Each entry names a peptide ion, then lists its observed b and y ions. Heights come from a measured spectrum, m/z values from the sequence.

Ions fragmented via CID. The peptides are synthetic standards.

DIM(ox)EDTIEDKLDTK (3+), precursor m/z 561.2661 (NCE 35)
    229.118 Th / 700 b2+
    248.160 Th / 1000 y2+
    360.200 Th / 200 y6++
    376.154 Th / 500 b3+
    424.722 Th / 200 y7++
    505.196 Th / 300 b4+
    531.787 Th / 400 y9++
    589.301 Th / 700 y10++
    603.763 Th / 300 b10++
    620.223 Th / 200 b5+
    653.822 Th / 4099 y11++
    660.305 Th / 200 b11++
    717.819 Th / 1800 b12++
    719.393 Th / 200 y6+
    727.340 Th / 9999 y12++
    834.355 Th / 200 b7+
    963.398 Th / 200 b8+
    1206.519 Th / 300 b10+

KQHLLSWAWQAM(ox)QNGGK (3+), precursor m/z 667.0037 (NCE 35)
    197.614 Th / 182 b3++
    261.156 Th / 545 y3+
    310.698 Th / 182 b5++
    354.214 Th / 182 b6++
    361.169 Th / 545 y7++
    375.199 Th / 727 y4+
    394.220 Th / 727 b3+
    425.198 Th / 909 y8++
    447.253 Th / 6000 b7++
    482.772 Th / 4362 b8++
    503.257 Th / 1455 y5+
    507.304 Th / 727 b4+
    518.237 Th / 2181 y9++
    553.756 Th / 2546 y10++
    575.811 Th / 7455 b9++
    620.388 Th / 1637 b5+
    639.841 Th / 9999 b10++
    646.796 Th / 1637 y11++
    650.293 Th / 4909 y6+
    675.359 Th / 1273 b11++
    690.312 Th / 1091 y12++
    707.420 Th / 545 b6+
    721.330 Th / 6181 y7+
    746.854 Th / 545 y13++
    748.877 Th / 1999 b12++
    803.396 Th / 545 y14++
    812.906 Th / 1273 b13++
    849.388 Th / 4726 y8+
    869.928 Th / 1999 b14++
    871.925 Th / 727 y15++
    893.499 Th / 727 b7+
    898.438 Th / 1455 b15++
    926.949 Th / 1999 b16++
    935.954 Th / 909 y16++
    964.536 Th / 2363 b8+
    1035.468 Th / 2181 y9+
    1106.505 Th / 1455 y10+
    1150.616 Th / 545 b9+

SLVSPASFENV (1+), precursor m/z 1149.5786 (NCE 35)
    508.240 Th / 300 y4+
    555.314 Th / 600 b6+
    595.272 Th / 600 y5+
    642.346 Th / 600 b7+
    666.309 Th / 100 y6+
    763.362 Th / 9999 y7+
    789.414 Th / 1700 b8+
    850.394 Th / 7699 y8+
    918.457 Th / 2300 b9+
    949.463 Th / 1100 y9+
    1032.500 Th / 2300 b10+

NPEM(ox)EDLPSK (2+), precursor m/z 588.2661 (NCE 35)
    212.103 Th / 400 b2+
    234.145 Th / 400 y2+
    331.198 Th / 5600 y3+
    341.146 Th / 400 b3+
    418.197 Th / 100 y7++
    444.282 Th / 2900 y4+
    482.718 Th / 1000 y8++
    488.181 Th / 500 b4+
    531.245 Th / 9999 y9++
    559.309 Th / 800 y5+
    617.224 Th / 500 b5+
    688.351 Th / 1000 y6+
    732.250 Th / 1800 b6+
    835.387 Th / 1600 y7+
    845.335 Th / 2099 b7+
    942.387 Th / 100 b8+
    964.429 Th / 800 y8+
    1029.419 Th / 400 b9+

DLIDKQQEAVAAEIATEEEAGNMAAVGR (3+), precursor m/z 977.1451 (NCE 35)
    331.209 Th / 300 y3+
    402.246 Th / 800 y4+
    473.283 Th / 500 y5+
    485.746 Th / 200 b8++
    552.759 Th / 200 y11++
    585.324 Th / 300 b5+
    604.324 Th / 400 y6+
    617.280 Th / 100 y12++
    641.836 Th / 100 b12++
    703.322 Th / 200 y14++
    706.357 Th / 300 b13++
    713.383 Th / 200 b6+
    718.366 Th / 1000 y7+
    762.899 Th / 200 b14++
    775.388 Th / 1700 y8+
    824.386 Th / 200 y16++
    841.441 Th / 400 b7+
    846.425 Th / 1000 y9+
    848.941 Th / 400 b16++
    895.423 Th / 600 y18++
    913.463 Th / 700 b17++
    944.957 Th / 1100 y19++
    1041.521 Th / 200 b9+
    1042.505 Th / 900 b19++
    1078.024 Th / 1500 b20++
    1104.510 Th / 700 y11+
    1106.534 Th / 700 b21++
    1140.589 Th / 600 b10+
    1163.556 Th / 900 b22++
    1173.056 Th / 200 y23++
    1211.627 Th / 300 b11+
    1229.076 Th / 1800 b23++
    1233.553 Th / 400 y12+
    1237.103 Th / 300 y24++
    1264.595 Th / 3701 b24++
    1282.664 Th / 300 b12+
    1294.616 Th / 200 y25++
    1300.113 Th / 3701 b25++
    1334.600 Th / 200 y13+
    1349.647 Th / 9999 b26++
    1351.159 Th / 3601 y26++
    1378.158 Th / 600 b27++
    1405.638 Th / 300 y14+
    1411.706 Th / 200 b13+
    1524.790 Th / 100 b14+

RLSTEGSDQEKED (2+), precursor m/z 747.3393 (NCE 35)
    270.192 Th / 200 b2+
    357.224 Th / 200 b3+
    391.182 Th / 1100 y3+
    423.701 Th / 100 b8++
    458.272 Th / 600 b4+
    520.225 Th / 300 y4+
    552.252 Th / 500 b10++
    587.315 Th / 1800 b5+
    612.747 Th / 200 y11++
    616.299 Th / 500 b11++
    644.336 Th / 500 b6+
    648.284 Th / 600 y5+
    680.821 Th / 9999 b12++
    731.368 Th / 800 b7+
    846.395 Th / 5297 b8+
    907.364 Th / 1000 y8+
    974.454 Th / 1800 b9+
    1036.406 Th / 200 y9+
    1103.496 Th / 6201 b10+
    1224.486 Th / 200 y11+
    1231.591 Th / 1300 b11+